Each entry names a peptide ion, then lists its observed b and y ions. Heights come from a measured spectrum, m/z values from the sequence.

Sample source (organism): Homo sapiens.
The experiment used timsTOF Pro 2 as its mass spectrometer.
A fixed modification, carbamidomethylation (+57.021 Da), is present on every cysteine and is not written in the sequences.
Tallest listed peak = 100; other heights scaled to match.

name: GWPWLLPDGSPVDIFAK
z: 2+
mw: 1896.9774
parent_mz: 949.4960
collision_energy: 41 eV
mz_array: [341.161, 365.218, 478.302, 527.240, 640.324, 753.408, 789.451, 933.504, 1048.531, 1109.542, 1145.584, 1206.594, 1258.668, 1371.752, 1654.884]
intensity_array: [41, 35, 100, 32, 73, 100, 41, 30, 26, 29, 39, 49, 40, 5, 25]
annotation: ["b3", "y3", "y4", "b4", "b5", "b6", "y7", "y9", "y10", "b10", "y11", "b11", "y12", "y13", "y15"]

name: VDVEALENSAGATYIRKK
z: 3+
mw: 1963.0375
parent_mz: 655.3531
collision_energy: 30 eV
mz_array: [215.103, 314.171, 431.309, 443.214, 468.785, 514.251, 547.819, 604.841, 627.335, 669.362, 707.456, 725.904, 756.377, 761.423, 808.504, 825.944, 870.420, 875.478, 932.992, 936.562, 1007.600, 1085.511, 1094.632, 1208.675]
intensity_array: [19, 22, 9, 23, 23, 49, 8, 36, 22, 57, 28, 54, 24, 42, 24, 100, 21, 50, 52, 22, 2, 8, 2, 7]
annotation: ["b2", "b3", "y3", "b4", "y8++", "b5", "y10++", "y11++", "b6", "y12++", "y5", "y13++", "b7", "y14++", "y6", "y15++", "b8", "y16++", "y17++", "y8", "y9", "b11", "y10", "y11"]

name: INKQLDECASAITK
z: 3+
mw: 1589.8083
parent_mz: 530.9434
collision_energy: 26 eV
mz_array: [356.703, 361.245, 421.224, 484.288, 501.240, 519.314, 590.351, 597.372, 682.348, 712.399, 739.369, 750.381, 841.441, 879.424, 994.451, 1001.472, 1072.509]
intensity_array: [53, 61, 56, 26, 100, 43, 40, 51, 59, 34, 92, 61, 34, 82, 5, 25, 25]
annotation: ["b6++", "y3", "b7++", "b4", "b8++", "y5", "y6", "b5", "y12++", "b6", "y13++", "y7", "b7", "y8", "y9", "b8", "b9"]

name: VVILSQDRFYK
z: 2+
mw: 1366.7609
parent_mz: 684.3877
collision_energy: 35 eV
mz_array: [199.144, 613.346, 728.373, 856.431, 911.531, 943.463, 1056.547, 1058.599, 1169.631, 1221.663, 1268.700]
intensity_array: [77, 96, 100, 47, 63, 70, 78, 57, 8, 58, 65]
annotation: ["b2", "y4", "y5", "y6", "b8", "y7", "y8", "b9", "y9", "b10", "y10"]

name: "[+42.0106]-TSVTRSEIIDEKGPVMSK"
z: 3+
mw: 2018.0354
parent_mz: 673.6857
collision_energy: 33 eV
mz_array: [438.236, 495.750, 552.292, 608.834, 618.328, 673.355, 674.347, 746.423, 803.389, 827.936, 875.466, 894.980, 916.473, 938.496, 990.492, 1029.557, 1103.577, 1144.584]
intensity_array: [23, 42, 49, 57, 46, 56, 100, 39, 43, 28, 30, 67, 47, 43, 43, 74, 22, 74]
annotation: ["y8++", "y9++", "y10++", "y11++", "y6", "y12++", "b6", "y7", "b7", "b15++", "y8", "y16++", "b8", "y17++", "y9", "b9", "y10", "b10"]

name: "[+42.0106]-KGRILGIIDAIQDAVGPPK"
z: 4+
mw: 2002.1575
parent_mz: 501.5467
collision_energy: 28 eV
mz_array: [305.705, 334.216, 341.218, 384.235, 497.308, 497.319, 610.404, 612.335, 667.425, 668.877, 697.388, 753.930, 753.936, 780.509, 810.472, 811.431]
intensity_array: [31, 27, 13, 31, 22, 40, 47, 88, 50, 38, 100, 26, 29, 48, 11, 8]
annotation: ["b5++", "b6++", "y3", "b3", "y5", "b4", "b5", "y12++", "b6", "y13++", "y14++", "y15++", "b14++", "b7", "y16++", "y8"]

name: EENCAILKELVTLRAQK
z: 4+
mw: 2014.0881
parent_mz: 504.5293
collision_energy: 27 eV
mz_array: [358.724, 373.135, 464.801, 529.322, 615.394, 649.911, 706.453, 716.441, 757.400, 815.510, 821.987, 928.594, 1057.636, 1087.509]
intensity_array: [100, 59, 41, 89, 56, 81, 61, 70, 19, 54, 58, 24, 54, 90]
annotation: ["y6++", "b3", "y8++", "y9++", "y5", "y11++", "y12++", "y6", "b13++", "y7", "y14++", "y8", "y9", "b9"]

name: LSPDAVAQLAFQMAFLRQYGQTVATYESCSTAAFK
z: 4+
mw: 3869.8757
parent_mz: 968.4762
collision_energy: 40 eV
mz_array: [365.218, 436.255, 484.240, 537.303, 582.255, 583.309, 624.335, 632.779, 668.298, 782.404, 784.366, 871.398, 895.488, 1000.440, 1084.507, 1163.504, 1168.596, 1219.120, 1250.102, 1264.551, 1268.655, 1304.173, 1315.623, 1335.589, 1354.697, 1443.730, 1535.705, 1545.247]
intensity_array: [100, 65, 40, 44, 73, 51, 36, 47, 87, 24, 60, 14, 37, 29, 69, 46, 44, 43, 38, 42, 42, 42, 63, 23, 37, 6, 62, 69]
annotation: ["y3", "y4", "b5", "y5", "y10++", "b6", "y6", "y11++", "y12++", "b8", "y7", "y8", "b9", "y9", "y19++", "y10", "b21++", "b22++", "y22++", "y11", "b23++", "b24++", "y23++", "y12", "b25++", "b14", "y14", "y27++"]

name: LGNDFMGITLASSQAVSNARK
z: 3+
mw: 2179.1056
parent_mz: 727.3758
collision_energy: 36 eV
mz_array: [285.156, 303.214, 373.219, 374.251, 400.183, 437.249, 480.765, 488.294, 524.281, 547.251, 559.799, 575.326, 616.341, 666.865, 674.394, 678.292, 723.407, 735.313, 745.432, 751.918, 817.438, 848.397, 873.490, 890.972, 948.486, 949.445, 960.522, 1005.507, 1034.018, 1047.554, 1118.591, 1220.598, 1231.675, 1332.723, 1502.828]
intensity_array: [14, 19, 27, 25, 22, 20, 22, 34, 21, 25, 37, 100, 41, 36, 21, 36, 8, 15, 35, 98, 91, 17, 20, 86, 14, 16, 10, 16, 29, 29, 25, 12, 9, 13, 9]
annotation: ["b3", "y2", "y7++", "y3", "b4", "y8++", "y9++", "y4", "y10++", "b5", "y11++", "y5", "y12++", "y13++", "y6", "b6", "y14++", "b7", "y7", "y15++", "y16++", "b8", "y8", "y17++", "y18++", "b9", "y9", "y19++", "y20++", "y10", "y11", "b12", "y12", "y13", "y15"]